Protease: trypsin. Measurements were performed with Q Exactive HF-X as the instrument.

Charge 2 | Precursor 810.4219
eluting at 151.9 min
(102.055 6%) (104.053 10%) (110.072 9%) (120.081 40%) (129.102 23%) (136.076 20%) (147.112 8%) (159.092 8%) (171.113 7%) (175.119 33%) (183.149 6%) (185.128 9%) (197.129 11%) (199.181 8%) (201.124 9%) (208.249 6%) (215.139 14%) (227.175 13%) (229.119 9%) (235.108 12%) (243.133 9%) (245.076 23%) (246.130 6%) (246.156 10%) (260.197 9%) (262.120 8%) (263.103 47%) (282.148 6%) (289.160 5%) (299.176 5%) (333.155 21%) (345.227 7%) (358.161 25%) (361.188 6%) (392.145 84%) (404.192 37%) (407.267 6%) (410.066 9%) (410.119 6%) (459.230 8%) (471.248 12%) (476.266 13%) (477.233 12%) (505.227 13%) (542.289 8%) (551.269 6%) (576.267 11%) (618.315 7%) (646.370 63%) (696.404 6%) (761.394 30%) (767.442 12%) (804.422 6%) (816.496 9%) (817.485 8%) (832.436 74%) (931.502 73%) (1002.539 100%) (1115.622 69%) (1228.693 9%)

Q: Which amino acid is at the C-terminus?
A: Arginine [R].

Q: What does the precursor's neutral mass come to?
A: Subtract 1.00728 from the m/z and multiply the result by 2: 1618.829 Da.

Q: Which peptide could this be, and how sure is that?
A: FDEILAVADGIMVAR (99%)

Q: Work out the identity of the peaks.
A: y1 +R 175.119 | y2 +A 246.156 | y3 +V 345.227 | y4 +M 476.266 | y6 +GI 646.370 | y7 +D 761.394 | y8 +A 832.436 | y9 +V 931.502 | y10 +A 1002.539 | y11 +L 1115.622 | b2 +FD 263.103 | b3 +E 392.145 | b4 +I 505.227 | b5 +L 618.315 | a2 235.108 | a4 477.233 | int AV 171.113 | int LA 185.128 | int IL-CO 199.181 | int EI-CO 215.139 | int IL 227.175 | int EI 243.133 | int DE 245.076 | int DEI 358.161 | int DEIL 471.248 | imm. E 102.055 | imm. M 104.053 | imm. F 120.081

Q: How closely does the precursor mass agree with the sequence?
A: The expected m/z is 810.4267, making the error -5.9 ppm.

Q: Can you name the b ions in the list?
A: b2, b3, b4 and b5.

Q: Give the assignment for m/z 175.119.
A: It is y1 at m/z 175.119: the last residue (R), charge 1+.